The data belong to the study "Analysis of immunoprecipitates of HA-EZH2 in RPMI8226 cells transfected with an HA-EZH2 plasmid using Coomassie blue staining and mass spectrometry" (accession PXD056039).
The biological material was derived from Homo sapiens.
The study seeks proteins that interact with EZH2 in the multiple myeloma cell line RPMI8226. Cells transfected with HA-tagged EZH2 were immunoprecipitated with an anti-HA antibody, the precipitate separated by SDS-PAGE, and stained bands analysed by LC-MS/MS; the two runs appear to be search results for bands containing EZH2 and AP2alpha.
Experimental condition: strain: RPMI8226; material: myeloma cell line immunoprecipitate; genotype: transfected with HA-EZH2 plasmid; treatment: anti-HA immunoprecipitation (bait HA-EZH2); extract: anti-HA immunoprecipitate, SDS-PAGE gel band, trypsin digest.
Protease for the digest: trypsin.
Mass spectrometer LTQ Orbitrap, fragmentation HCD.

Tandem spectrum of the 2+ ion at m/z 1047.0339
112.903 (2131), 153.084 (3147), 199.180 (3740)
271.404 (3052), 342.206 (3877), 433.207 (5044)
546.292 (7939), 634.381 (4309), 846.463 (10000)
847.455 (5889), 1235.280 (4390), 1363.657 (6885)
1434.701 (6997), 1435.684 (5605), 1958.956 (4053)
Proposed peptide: LIDFGIANQM[Oxidation]QPDTTSVVK [0.90]
Modified residues: oxidation on M10; Chemical formula: C91H149N23O31S; Monoisotopic mass: 2092.0511 Da; Precursor error: +1.0 ppm; Share of listed intensity explained: 57%; Bonds covered: 6 of 18; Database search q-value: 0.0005; Measured neutral mass: 2092.053 Da
Ions assigned:
- 199.180: a2+
- 342.206: b3+
- 546.292: b5+
- 634.381: y6+
- 846.463: y8+
- 1363.657: y12+
- 1434.701: y13+